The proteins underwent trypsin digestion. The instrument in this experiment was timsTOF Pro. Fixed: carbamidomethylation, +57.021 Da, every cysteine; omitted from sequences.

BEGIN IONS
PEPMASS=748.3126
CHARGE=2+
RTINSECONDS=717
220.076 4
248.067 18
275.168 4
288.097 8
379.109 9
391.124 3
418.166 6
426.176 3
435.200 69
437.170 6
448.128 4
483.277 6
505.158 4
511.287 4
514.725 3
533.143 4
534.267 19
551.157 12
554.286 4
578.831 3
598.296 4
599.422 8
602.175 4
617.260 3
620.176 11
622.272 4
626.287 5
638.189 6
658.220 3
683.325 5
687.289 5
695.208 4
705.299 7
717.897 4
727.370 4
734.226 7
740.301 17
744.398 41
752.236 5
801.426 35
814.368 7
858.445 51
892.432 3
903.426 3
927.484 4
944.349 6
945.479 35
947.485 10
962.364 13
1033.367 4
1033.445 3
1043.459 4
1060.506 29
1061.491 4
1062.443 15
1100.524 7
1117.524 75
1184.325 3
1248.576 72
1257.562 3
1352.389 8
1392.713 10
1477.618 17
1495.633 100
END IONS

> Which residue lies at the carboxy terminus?
Lysine (K)

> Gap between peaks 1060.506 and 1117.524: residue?
Here the gap is 57.018, a match for glycine (G) with its residue mass of 57.021.

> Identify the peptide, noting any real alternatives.
SCMGDSGGPLVCQK
P(correct): 0.99

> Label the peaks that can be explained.
- 1495.633: p+
- 1117.524: y11+
- 1248.576: y12+
- 435.200: y3+
- 858.445: y8+
- 744.398: y6+
- 945.479: y9+
- 801.426: y7+
- 1060.506: y10+
- 534.267: y4+
- 248.067: b2+
- 962.364: b10+
- 551.157: b5+
- 620.176: b6-H2O+
- 379.109: b3+
- 734.226: b8-H2O+
- 944.349: b10-H2O+
- 638.189: b6+
- 752.236: b8+
- 275.168: y2+
- 598.296: int PLVCQ
- 220.076: a2+
- 695.208: b7+
- 727.370: y6-NH3+
- 533.143: b5-H2O+
- 391.124: int MGDS

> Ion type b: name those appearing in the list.
b2, b3, b5, b6, b7, b8 and b10.